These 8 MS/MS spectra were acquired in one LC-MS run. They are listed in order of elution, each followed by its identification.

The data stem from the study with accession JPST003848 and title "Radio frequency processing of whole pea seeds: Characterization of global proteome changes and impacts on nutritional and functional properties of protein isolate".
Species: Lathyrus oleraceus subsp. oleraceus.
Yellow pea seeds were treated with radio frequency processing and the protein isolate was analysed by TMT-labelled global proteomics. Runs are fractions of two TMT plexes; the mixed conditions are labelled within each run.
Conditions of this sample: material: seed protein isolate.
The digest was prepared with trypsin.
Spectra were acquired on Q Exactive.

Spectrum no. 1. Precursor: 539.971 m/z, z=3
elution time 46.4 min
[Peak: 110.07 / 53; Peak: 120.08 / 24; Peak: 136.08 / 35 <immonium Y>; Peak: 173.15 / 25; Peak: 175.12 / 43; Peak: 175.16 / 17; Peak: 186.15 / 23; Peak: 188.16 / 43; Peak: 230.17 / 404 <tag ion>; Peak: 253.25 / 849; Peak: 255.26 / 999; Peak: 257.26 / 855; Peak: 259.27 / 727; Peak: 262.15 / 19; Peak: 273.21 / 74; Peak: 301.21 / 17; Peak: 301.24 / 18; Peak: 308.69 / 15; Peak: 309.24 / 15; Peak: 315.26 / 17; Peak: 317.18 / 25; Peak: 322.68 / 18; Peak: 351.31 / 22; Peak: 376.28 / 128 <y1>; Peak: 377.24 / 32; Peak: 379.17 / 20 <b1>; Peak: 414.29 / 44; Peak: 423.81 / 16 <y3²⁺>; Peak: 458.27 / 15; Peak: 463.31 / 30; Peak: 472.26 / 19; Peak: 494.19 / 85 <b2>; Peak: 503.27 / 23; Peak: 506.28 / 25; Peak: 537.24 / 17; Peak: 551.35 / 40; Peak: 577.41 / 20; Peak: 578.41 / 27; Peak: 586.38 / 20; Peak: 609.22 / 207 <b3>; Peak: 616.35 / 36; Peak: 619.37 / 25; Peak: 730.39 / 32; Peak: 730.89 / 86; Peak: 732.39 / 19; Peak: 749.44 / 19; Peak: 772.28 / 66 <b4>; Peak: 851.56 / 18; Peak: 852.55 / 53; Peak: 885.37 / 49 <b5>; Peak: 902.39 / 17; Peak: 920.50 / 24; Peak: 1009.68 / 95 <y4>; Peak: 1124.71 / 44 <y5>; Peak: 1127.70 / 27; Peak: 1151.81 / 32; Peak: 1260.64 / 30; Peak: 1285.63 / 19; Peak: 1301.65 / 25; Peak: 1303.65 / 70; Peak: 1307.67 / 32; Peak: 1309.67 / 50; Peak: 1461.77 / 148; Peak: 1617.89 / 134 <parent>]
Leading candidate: [+229.1629]-C[+45.9877]DDYIK[+229.1629]K[+229.1629] (very likely, 90%)

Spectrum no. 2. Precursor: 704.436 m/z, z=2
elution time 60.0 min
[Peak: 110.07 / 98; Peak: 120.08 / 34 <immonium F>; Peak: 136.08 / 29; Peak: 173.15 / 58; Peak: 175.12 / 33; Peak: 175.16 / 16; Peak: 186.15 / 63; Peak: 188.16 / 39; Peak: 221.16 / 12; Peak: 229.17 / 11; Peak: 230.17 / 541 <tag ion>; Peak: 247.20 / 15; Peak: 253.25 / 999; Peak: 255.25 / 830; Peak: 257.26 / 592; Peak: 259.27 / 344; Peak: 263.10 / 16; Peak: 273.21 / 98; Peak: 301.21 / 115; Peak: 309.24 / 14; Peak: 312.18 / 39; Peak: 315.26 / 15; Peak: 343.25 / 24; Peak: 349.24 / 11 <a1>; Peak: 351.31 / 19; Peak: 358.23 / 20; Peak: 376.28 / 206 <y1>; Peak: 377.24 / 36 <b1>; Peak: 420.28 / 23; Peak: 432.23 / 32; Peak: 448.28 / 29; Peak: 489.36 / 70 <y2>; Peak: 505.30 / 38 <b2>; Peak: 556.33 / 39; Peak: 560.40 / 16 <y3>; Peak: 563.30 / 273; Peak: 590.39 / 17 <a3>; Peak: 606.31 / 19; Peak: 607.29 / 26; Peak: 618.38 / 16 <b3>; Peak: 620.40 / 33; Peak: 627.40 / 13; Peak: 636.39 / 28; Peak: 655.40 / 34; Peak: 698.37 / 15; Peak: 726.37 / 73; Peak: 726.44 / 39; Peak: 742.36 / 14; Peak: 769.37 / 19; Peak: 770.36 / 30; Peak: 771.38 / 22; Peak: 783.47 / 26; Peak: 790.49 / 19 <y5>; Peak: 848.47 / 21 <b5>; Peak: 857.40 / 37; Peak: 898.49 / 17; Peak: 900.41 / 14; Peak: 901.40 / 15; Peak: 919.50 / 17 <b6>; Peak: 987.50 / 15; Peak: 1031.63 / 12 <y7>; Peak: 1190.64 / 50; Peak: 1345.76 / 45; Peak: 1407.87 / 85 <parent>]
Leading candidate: [TMT6plex]-FQITEALK[TMT6plex] (very likely, 90%)
PTMs: a TMT 6/10/11-plex tag on the N-terminus and a TMT 6/10/11-plex tag on K8
Calculated monoisotopic mass: 1406.8539 Da

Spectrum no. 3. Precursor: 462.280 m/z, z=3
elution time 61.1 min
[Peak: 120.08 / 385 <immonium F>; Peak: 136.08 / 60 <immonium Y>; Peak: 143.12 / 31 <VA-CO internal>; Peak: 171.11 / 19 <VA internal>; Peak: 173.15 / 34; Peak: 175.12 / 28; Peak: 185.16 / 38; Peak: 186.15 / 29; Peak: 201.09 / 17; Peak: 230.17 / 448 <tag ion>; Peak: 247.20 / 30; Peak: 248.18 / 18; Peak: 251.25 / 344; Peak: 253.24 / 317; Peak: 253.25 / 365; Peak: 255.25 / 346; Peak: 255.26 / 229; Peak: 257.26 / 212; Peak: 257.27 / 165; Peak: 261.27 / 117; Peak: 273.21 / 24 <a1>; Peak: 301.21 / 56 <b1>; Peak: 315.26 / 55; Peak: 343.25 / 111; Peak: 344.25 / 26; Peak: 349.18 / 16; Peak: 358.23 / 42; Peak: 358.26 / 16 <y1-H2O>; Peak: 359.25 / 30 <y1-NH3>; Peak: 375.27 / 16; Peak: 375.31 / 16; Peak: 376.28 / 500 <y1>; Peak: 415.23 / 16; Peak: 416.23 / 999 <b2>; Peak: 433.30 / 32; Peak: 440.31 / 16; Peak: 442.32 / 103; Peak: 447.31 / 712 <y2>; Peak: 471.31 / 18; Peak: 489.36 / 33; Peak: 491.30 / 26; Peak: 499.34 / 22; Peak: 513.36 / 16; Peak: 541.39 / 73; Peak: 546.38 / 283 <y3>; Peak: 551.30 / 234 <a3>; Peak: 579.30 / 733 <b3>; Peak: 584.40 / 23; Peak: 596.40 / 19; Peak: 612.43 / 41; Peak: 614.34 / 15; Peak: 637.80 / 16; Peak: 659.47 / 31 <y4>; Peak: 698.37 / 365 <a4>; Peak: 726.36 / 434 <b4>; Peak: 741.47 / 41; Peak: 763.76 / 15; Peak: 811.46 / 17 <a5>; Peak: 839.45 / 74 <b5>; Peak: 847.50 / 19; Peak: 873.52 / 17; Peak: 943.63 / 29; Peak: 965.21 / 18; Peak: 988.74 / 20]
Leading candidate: [TMT6plex]-ADYFLVAK[TMT6plex] (near certain, 99%)
PTMs: a TMT 6/10/11-plex tag on the N-terminus and a TMT 6/10/11-plex tag on K8
Calculated monoisotopic mass: 1383.8168 Da

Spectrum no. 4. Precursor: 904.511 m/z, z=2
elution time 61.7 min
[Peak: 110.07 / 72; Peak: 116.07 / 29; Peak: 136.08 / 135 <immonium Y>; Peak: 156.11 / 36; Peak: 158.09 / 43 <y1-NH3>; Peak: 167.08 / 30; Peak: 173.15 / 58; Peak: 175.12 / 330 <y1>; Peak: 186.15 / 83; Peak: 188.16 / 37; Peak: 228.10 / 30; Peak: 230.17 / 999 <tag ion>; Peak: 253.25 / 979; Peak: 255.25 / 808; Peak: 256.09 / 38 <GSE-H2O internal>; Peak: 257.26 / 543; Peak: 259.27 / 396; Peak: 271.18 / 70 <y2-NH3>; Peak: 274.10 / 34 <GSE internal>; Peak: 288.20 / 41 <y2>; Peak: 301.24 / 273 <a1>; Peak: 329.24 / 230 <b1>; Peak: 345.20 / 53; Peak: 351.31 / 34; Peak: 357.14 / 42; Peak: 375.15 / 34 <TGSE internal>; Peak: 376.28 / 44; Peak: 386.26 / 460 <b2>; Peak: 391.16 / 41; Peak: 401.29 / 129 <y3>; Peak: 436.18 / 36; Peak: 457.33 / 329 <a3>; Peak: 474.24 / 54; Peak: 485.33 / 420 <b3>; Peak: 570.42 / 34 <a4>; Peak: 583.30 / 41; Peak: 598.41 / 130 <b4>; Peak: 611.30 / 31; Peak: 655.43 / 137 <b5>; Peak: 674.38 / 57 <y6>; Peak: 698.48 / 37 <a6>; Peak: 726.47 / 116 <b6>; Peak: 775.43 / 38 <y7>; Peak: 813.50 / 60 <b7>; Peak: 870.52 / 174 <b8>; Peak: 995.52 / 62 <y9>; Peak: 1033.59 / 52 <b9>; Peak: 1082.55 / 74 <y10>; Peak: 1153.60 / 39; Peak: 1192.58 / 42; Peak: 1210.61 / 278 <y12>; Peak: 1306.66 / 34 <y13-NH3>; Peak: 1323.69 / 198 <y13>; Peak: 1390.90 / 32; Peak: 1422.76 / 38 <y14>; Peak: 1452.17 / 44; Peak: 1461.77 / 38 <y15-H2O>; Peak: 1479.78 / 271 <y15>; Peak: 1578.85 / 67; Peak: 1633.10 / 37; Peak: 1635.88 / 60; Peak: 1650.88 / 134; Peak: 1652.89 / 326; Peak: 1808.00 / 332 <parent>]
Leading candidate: [TMT6plex]-VGVLGASGYTGSEILR (near certain, 99%)
PTMs: a TMT 6/10/11-plex tag on the N-terminus
Calculated monoisotopic mass: 1807.0043 Da

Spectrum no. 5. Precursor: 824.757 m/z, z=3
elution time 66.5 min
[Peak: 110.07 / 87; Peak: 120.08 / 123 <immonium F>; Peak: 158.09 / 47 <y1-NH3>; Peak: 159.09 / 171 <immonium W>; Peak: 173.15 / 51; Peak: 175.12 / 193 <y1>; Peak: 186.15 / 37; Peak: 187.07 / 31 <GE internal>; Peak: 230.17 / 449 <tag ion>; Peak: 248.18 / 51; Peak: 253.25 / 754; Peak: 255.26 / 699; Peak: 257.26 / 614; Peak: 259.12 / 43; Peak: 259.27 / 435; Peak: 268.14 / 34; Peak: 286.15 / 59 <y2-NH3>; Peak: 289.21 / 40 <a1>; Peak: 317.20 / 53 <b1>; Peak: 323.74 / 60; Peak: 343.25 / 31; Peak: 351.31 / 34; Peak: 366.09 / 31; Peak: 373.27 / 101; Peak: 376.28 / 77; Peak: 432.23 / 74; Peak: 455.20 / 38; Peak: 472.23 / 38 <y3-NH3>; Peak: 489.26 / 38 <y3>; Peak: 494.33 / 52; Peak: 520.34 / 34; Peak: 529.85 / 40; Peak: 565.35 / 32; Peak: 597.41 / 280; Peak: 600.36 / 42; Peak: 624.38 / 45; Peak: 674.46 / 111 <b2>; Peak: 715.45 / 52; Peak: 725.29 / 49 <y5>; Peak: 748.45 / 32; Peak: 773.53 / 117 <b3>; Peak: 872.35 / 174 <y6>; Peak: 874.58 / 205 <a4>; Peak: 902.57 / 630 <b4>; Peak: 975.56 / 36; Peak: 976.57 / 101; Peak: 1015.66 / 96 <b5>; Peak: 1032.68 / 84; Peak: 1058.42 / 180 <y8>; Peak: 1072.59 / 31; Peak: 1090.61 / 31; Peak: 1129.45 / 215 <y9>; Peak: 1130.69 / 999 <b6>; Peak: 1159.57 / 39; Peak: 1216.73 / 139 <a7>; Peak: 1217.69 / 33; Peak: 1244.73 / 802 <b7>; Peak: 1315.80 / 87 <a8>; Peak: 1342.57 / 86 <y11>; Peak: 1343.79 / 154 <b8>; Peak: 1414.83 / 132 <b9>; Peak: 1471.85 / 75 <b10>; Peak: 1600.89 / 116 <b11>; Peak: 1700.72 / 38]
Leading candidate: [+229.1629]-SK[+229.1629]VEIDNVAGEFSC[+45.9877]WQR (very likely, 90%)

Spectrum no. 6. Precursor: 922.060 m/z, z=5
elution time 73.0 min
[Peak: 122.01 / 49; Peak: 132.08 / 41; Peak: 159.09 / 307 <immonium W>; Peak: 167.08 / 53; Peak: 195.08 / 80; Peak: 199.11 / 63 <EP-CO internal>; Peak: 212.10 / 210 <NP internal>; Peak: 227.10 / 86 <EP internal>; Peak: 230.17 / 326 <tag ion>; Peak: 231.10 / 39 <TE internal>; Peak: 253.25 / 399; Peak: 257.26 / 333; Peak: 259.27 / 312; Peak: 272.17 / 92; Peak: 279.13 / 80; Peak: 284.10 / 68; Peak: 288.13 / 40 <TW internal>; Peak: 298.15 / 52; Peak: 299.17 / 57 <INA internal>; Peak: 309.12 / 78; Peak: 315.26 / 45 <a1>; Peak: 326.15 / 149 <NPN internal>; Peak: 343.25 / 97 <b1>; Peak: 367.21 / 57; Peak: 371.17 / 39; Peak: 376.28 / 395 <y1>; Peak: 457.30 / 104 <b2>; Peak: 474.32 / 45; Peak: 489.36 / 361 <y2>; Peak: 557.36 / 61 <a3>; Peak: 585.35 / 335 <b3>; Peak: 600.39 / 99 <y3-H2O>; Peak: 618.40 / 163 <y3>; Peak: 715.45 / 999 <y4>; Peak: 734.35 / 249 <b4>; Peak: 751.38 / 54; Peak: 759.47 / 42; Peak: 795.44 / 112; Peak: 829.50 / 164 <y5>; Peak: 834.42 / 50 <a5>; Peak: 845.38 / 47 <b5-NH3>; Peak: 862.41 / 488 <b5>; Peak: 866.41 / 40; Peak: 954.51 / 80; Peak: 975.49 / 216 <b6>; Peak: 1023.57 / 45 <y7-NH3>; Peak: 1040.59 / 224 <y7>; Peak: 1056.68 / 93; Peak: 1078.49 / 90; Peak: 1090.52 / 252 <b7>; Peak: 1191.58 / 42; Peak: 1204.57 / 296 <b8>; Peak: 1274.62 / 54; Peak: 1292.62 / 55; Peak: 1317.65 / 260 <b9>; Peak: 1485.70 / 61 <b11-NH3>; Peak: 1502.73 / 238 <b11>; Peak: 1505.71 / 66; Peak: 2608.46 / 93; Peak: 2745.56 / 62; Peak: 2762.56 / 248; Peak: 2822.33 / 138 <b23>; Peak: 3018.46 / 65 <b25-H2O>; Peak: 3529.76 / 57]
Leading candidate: [+229.1629]-LNQC[+45.9877]QLDNINALEPDHRVESEAGLTETWNPNNPELK[+229.1629] (very likely, 90%)

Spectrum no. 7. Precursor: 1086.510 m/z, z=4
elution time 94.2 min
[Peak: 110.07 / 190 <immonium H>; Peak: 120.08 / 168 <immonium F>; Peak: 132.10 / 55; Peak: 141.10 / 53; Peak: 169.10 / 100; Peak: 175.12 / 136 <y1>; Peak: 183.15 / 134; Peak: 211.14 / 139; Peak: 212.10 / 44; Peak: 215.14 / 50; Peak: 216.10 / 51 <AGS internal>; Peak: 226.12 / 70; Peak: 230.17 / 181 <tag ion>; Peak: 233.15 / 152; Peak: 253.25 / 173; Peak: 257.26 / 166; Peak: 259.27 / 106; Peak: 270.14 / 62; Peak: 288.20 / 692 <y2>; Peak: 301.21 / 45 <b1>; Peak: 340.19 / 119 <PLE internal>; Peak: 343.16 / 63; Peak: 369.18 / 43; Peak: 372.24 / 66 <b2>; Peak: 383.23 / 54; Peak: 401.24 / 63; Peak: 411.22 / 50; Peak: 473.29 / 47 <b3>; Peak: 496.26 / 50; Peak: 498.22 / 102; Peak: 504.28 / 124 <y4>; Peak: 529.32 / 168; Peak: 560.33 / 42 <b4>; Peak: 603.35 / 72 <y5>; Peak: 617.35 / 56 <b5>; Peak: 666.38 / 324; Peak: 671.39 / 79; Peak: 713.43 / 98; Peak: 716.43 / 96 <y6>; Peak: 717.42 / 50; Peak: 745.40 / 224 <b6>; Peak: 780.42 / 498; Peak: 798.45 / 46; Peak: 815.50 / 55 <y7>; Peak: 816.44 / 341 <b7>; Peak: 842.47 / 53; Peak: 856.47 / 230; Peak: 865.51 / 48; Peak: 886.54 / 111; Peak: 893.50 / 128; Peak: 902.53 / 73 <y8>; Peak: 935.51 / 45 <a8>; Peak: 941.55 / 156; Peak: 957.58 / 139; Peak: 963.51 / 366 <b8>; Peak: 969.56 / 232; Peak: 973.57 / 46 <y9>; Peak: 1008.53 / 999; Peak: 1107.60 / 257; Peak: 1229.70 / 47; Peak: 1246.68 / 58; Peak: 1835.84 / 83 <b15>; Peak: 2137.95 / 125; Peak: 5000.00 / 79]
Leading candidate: [+229.1629]-AATSGQAFPQC[+45.9877]VFDHWDMMSSDPLEAGSQASVLVTDIR (very likely, 90%)

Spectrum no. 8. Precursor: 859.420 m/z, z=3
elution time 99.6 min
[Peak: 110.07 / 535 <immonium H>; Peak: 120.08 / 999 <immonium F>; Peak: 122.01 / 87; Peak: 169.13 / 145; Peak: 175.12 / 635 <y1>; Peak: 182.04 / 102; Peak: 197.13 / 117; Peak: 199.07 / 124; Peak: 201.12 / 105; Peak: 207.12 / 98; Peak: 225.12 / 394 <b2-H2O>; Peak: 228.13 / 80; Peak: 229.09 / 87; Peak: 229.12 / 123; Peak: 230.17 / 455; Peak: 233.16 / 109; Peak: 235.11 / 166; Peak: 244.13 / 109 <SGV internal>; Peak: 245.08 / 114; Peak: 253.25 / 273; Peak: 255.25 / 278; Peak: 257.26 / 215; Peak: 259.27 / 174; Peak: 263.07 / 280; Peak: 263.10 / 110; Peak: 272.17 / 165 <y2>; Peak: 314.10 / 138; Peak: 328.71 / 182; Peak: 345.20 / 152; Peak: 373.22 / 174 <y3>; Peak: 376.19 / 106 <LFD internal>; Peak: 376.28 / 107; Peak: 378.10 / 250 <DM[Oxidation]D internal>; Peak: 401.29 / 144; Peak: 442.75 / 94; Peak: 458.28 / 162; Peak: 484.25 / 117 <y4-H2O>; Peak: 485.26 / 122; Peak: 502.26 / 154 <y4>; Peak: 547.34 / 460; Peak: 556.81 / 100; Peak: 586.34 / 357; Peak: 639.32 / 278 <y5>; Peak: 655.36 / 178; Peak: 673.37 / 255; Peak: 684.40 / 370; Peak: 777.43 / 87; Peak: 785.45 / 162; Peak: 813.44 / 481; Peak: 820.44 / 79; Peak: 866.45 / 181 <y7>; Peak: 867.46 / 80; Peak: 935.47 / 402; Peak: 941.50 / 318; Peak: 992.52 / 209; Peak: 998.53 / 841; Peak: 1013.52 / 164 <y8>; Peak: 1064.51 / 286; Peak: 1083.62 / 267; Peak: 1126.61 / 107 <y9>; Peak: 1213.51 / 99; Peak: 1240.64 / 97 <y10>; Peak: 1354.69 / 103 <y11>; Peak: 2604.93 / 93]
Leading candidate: [Acetyl]-SLFDM[Oxidation]DLSGVVNNLFNLHETPR (very likely, 90%)
PTMs: acetylation on the N-terminus and oxidation on M5
Calculated monoisotopic mass: 2575.2377 Da